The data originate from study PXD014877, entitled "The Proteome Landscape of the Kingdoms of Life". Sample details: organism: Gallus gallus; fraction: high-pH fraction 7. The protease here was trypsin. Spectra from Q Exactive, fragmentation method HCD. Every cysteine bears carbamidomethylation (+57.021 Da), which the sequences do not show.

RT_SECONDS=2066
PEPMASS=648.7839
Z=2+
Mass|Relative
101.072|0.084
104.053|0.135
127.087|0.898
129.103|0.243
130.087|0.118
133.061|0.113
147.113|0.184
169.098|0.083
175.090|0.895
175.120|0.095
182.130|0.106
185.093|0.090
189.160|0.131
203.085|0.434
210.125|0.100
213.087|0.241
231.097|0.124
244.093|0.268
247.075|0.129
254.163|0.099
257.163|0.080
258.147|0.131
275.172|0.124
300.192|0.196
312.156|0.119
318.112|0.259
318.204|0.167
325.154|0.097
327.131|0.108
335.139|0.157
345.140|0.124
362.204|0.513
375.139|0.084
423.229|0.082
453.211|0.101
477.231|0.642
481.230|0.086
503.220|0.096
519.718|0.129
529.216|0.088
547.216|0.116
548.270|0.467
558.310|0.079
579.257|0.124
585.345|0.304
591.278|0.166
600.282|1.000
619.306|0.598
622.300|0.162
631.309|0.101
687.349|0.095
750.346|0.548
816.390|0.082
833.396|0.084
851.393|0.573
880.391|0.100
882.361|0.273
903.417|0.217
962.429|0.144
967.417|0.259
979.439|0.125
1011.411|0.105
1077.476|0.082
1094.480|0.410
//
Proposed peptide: AMDQTMAAN[Deamidated]SQK
ID confidence: 0.99
Mods: deamidation on N9; Molecular formula: C50H85N15O21S2; Theoretical neutral mass: 1295.5486 Da; Bonds covered: 10 of 11; Measured neutral mass: 1295.553 Da
Assignments: immonium Q = 101.072, immonium M = 104.053, y1-H2O = 129.103, y1-NH3 = 130.087, y1 = 147.113, a2 = 175.090, b2 = 203.085, internal DQ = 244.093, internal MD = 247.075, y2-H2O = 257.163, y2-NH3 = 258.147, y2 = 275.172, b3 = 318.112, internal DQT-H2O = 327.131, internal DQT = 345.140, y3 = 362.204, y4 = 477.231, y9-H2O^2+ = 481.230, b5 = 547.216, y5 = 548.270, y6 = 619.306, y7 = 750.346, y8 = 851.393, y9-NH3 = 962.429, y10 = 1094.480